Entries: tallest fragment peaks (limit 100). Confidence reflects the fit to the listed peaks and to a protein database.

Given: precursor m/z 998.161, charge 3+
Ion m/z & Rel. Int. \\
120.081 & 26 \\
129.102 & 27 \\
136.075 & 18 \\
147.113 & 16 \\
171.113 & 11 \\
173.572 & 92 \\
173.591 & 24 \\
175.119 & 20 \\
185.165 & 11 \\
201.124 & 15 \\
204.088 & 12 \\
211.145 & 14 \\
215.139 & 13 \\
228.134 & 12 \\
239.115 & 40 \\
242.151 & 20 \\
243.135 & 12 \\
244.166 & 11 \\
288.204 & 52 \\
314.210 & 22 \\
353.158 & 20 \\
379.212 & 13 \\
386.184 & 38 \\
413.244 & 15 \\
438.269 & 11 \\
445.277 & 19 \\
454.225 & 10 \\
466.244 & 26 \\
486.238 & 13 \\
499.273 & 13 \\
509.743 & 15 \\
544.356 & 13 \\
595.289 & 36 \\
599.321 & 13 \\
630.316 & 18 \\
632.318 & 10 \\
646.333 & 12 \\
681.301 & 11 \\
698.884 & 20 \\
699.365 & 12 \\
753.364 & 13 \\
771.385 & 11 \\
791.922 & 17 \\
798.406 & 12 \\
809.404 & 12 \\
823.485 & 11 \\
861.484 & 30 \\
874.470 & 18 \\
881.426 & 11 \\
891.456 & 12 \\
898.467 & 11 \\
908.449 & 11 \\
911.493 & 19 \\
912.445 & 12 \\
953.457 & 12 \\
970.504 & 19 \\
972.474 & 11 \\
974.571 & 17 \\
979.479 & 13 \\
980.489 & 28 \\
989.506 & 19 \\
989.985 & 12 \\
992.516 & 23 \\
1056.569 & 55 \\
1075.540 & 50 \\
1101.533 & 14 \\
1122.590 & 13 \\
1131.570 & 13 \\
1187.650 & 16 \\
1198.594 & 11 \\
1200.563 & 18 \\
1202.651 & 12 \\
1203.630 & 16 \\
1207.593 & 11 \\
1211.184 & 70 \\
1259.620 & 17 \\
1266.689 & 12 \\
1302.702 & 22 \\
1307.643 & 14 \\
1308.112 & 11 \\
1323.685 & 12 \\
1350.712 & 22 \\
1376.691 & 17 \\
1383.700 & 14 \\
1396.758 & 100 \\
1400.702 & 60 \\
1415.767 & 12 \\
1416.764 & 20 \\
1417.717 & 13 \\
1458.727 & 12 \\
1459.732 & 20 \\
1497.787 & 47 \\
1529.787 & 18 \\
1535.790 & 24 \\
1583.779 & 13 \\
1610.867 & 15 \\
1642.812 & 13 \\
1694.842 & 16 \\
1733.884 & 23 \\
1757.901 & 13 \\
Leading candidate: IQHSITAQDHQPTPDSC(mmts)IISMVVGQLK
Match confidence: probable, 90%
Modifications: methylthio (MMTS) blocking on C17
Calculated monoisotopic mass: 2991.4616 Da
Intensity explained: 16%
Labelled peaks:
- 147.113: y1
- 445.277: y4
- 544.356: y5
- 861.484: y8
- 974.571: y9
- 1323.685: y12
- 1535.790: y14
- 1733.884: y16
- 1207.593: y22^2+
- 1307.643: y24^2+
- 242.151: b2
- 379.212: b3
- 466.244: b4
- 1131.570: b10
- 1259.620: b11
- 630.316: b11^2+
- 129.102: y1-H2O
- 1198.594: y22-H2O^2+

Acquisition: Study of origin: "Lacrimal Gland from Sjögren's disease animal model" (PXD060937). Taxon: Mus musculus. Sample conditions: material: lacrimal gland; strain: NOR/LtJ (NOD-derived); health: Sjögren's disease model (dry eye); time: 38 weeks of age; extract: urea lysate, S-Trap tryptic digest. The protein sample was treated with trypsin for digestion. Precursors were fragmented using HCD; instrument: Orbitrap Fusion ETD.